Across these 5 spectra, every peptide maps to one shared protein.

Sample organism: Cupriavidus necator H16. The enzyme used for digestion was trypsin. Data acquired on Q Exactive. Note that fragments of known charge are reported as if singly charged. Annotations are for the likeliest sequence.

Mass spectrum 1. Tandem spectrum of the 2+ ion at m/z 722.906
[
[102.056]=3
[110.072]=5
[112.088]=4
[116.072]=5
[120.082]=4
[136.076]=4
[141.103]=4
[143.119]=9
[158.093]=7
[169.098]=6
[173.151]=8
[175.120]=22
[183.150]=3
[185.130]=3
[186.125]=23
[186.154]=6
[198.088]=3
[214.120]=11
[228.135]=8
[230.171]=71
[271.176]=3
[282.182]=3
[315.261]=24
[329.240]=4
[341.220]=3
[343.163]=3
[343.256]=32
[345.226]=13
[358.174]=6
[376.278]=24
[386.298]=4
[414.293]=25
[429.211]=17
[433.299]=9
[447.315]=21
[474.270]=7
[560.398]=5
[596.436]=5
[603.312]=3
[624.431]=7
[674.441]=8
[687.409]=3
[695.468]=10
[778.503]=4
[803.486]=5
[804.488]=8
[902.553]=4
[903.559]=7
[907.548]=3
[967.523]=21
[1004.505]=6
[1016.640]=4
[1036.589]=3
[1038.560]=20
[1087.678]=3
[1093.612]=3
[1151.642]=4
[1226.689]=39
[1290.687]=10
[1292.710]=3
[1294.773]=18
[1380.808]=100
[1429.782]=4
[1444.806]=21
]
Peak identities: 230.171 whole tag; 343.256 b1; 414.293 b2; 315.261 a1; 175.120 y1; 1444.806 p; 967.523 y9-64; 1038.560 y10-64; 345.226 y3; 695.468 b5; 474.270 y4; 158.093 y1-17; 624.431 b4; 596.436 a4; 112.088 imm(R-17); 386.298 a2; 778.503 b6-64; 271.176 y2-17; 1093.612 b9-64; 603.312 y5; 282.182 int API; 102.056 imm(E); 1036.589 b8-64; 907.548 b7-64
Possible identities:
1. (+229.16)-IAPIAM(+15.99)EEGLR - almost certain, 99%

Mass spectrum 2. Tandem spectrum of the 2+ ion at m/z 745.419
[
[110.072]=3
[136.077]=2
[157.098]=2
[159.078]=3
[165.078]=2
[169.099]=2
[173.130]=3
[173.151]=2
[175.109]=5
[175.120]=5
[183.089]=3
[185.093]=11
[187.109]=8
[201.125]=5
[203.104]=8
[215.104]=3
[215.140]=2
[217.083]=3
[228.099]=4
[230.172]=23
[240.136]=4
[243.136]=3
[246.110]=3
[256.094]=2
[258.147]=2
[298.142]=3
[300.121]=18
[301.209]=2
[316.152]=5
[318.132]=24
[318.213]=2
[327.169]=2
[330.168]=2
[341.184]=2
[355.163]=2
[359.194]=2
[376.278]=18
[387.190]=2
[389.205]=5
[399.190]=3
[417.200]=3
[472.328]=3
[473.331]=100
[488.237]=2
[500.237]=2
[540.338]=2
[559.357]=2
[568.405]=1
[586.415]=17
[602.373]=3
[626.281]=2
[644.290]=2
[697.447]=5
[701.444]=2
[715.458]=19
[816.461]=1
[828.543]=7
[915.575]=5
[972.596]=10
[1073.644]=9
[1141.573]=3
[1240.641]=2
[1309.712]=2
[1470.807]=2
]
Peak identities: 473.331 y2; 318.132 b3; 230.172 whole tag; 715.458 y4; 376.278 y1; 300.121 b3-18; 586.415 y3; 185.093 b2-18; 972.596 y7; 1073.644 y8; 203.104 b2; 187.109 int DV-28; 828.543 y5; 915.575 y6; 175.109 a2; 316.152 int TDV; 201.125 int VT; 697.447 y4-18; 389.205 a4; 240.136 int VTG-18; 228.099 int TGS-18; 215.104 int DV; 417.200 b4; 298.142 int TDV-18; 243.136 int IE; 246.110 int TGS; 217.083 int TD; 159.078 int TG; 173.130 int VT-28; 399.190 b4-18; 387.190 int GSIE; 258.147 int VTG; 215.140 int IE-28; 500.237 b5-18; 644.290 b7-18; 330.168 int SIE; 359.194 int TGSI; 568.405 y3-18
Possible identities:
1. TTDVTGSIELPK(+229.16) - almost certain, 99%

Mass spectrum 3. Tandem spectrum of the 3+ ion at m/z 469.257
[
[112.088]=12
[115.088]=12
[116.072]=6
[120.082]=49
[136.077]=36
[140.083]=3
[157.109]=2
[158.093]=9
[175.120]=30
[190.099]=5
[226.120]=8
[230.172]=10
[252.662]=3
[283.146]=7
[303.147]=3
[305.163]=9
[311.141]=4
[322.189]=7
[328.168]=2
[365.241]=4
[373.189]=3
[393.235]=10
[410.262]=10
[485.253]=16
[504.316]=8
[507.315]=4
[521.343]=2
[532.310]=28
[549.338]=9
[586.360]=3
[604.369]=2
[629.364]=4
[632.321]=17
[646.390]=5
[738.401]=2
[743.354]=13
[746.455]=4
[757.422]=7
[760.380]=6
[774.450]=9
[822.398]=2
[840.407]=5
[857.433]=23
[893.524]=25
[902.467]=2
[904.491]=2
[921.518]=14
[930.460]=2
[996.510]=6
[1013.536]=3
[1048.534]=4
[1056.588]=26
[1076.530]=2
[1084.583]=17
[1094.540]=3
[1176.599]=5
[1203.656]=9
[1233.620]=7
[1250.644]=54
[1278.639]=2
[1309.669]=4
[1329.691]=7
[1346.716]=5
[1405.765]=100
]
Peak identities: 1405.765 p; 120.082 imm(F); 136.077 imm(Y); 175.120 y1; 532.310 b2-17; 1056.588 a6; 893.524 a5; 857.433 y6; 632.321 y4; 1084.583 b6; 485.253 y3; 921.518 b5; 743.354 y5-17; 112.088 imm(R-17); 393.235 b1; 230.172 whole tag; 158.093 y1-17; 549.338 b2; 305.163 y2-17; 774.450 b4; 226.120 int PQ; 322.189 y2; 283.146 int FY-28; 757.422 b4-17; 996.510 y7-17; 760.380 y5; 840.407 y6-17; 646.390 b3; 746.455 a4; 365.241 a1; 629.364 b3-17; 311.141 int FY; 373.189 int PQF; 1013.536 y7; 521.343 a2; 157.109 y1-18; 904.491 b5-17
Possible identities:
1. (+229.16)-YRPQFYFR - almost certain, 99%

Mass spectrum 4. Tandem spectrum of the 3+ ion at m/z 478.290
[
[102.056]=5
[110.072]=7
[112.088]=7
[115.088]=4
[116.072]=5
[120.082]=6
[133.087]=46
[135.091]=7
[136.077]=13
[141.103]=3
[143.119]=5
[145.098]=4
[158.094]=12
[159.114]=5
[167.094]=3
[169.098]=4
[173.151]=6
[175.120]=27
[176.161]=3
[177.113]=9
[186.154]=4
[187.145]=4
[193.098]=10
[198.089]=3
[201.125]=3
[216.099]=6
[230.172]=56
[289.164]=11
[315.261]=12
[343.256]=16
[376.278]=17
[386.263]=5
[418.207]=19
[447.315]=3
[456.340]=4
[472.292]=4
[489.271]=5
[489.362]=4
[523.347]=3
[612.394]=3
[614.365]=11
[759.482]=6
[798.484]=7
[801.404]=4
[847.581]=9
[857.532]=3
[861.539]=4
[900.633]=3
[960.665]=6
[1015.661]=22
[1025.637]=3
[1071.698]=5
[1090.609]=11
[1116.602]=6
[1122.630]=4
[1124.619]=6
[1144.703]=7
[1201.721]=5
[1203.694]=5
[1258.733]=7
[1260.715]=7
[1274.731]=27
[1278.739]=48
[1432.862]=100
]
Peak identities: 1432.862 p; 230.172 whole tag; 175.120 y1; 1015.661 b5; 418.207 y4; 343.256 b1; 158.094 y1-17; 315.261 a1; 289.164 y3; 1090.609 y8; 1144.703 b6; 112.088 imm(R-17); 102.056 imm(E); 1201.721 b7; 489.271 y7^2; 472.292 p-18^3; 456.340 b2; 900.633 b4
Possible identities:
1. (+229.16)-ILSK(+229.16)DEGGR - almost certain, 99%

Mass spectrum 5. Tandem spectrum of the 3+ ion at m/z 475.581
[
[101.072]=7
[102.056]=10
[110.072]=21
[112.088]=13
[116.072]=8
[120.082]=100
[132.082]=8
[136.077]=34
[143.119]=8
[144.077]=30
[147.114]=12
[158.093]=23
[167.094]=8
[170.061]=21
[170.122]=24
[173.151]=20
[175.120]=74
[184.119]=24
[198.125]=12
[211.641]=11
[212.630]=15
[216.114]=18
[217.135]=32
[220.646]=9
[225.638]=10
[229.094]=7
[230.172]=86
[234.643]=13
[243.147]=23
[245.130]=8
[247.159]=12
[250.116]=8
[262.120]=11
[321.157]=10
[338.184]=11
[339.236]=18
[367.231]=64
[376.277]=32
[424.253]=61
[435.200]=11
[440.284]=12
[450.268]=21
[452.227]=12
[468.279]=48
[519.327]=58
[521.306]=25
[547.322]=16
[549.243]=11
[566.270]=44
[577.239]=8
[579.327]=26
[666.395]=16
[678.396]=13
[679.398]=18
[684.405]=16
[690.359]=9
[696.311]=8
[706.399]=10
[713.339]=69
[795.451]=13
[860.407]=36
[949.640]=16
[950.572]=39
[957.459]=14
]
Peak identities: 120.082 imm(F); 230.172 whole tag; 175.120 y1; 713.339 y5; 367.231 b1; 468.279 b2; 566.270 y4; 860.407 y6; 136.077 imm(Y); 217.135 int PF-28; 184.119 b1^2; 158.093 y1-17; 450.268 b2-18; 110.072 imm(H); 339.236 a1; 547.322 b3-18; 957.459 y7; 234.643 b2^2; 112.088 imm(R-17); 452.227 y3; 440.284 a2; 435.200 y3-17; 262.120 int FN; 549.243 y4-17; 338.184 y2; 321.157 y2-17; 225.638 b2-18^2; 245.130 int PF; 696.311 y5-17; 229.094 int NN
Possible identities:
1. (+229.16)-HTPFFNNYR - almost certain, 99%

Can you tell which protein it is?
Elongation factor Tu (tuf1, Q0K5Z9).

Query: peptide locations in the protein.
ILSKDEGGR (313-321), HTPFFNNYR (322-330), YRPQFYFR (329-336), TTDVTGSIELPK (337-348), IAPIAMEEGLR (366-376).

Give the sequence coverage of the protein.
The sequence coverage is 47 of 396 residues, equal to 12%.